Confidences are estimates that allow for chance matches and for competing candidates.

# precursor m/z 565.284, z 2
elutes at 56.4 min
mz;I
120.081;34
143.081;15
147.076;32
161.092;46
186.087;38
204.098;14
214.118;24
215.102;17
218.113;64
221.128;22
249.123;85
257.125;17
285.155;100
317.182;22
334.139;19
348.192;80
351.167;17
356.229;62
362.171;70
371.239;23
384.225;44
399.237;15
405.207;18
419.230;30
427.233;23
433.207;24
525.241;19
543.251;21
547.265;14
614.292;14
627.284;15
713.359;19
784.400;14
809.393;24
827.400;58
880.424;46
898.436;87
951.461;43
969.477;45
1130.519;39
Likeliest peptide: GQAGIGAGASGAAAA
Confidence in the match: 0.90
PTMs: none
Theoretical neutral mass: 1128.5523 Da
Bond coverage: 6 of 14
Source protein: Cysteine--tRNA ligase (cysS, A0A0V8RZS3)
Protein positions: 417-431
Species: Schaalia odontolytica
Measured neutral mass: 1128.553 Da
Peak identities: y2-H2O 143.081, y2 161.092, b2 186.087, y3-H2O 214.118, b3 257.125, y4-H2O 285.155, a5 399.237, b5 427.233, b11-H2O 809.393, b11 827.400, b12-H2O 880.424, b12 898.436, b13-H2O 951.461, b13 969.477

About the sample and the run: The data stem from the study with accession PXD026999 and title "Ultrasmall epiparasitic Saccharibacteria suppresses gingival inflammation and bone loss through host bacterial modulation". The sample was sourced from Schaalia odontolytica. The sample was digested using trypsin. MS/MS acquired on Orbitrap Fusion.